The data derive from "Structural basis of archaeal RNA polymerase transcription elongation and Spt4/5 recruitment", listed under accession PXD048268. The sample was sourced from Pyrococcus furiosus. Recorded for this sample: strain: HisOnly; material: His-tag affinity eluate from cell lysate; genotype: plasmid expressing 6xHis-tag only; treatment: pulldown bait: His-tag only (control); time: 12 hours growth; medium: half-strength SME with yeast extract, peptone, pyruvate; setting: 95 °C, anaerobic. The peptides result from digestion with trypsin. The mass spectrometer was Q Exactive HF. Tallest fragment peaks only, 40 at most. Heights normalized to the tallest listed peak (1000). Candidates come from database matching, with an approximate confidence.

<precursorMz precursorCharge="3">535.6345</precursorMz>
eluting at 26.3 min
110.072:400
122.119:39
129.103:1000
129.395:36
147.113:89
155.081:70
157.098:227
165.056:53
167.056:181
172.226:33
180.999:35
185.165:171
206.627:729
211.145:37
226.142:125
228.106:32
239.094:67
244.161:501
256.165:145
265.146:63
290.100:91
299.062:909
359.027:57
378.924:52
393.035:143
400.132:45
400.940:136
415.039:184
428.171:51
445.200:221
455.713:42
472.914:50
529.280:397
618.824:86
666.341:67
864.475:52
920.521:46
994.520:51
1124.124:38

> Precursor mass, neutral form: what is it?
Multiplying (m/z − 1.00728) by 3 gives a neutral mass of 1603.882 Da.

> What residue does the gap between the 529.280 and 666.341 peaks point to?
The gap is 137.061, which matches histidine (H), residue mass 137.059.

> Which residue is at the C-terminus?
That is lysine (K).

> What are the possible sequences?
GVVIDKEVVHPGMPK (prob. 99%)

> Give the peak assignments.
110.072 (imm(H)), 129.103 (a2), 147.113 (y1), 155.081 (int. PG), 157.098 (b2), 256.165 (b3), 265.146 (y5²⁺), 529.280 (y5), 618.824 (y11²⁺), 666.341 (y6), 864.475 (y8)

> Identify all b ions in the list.
b2 and b3.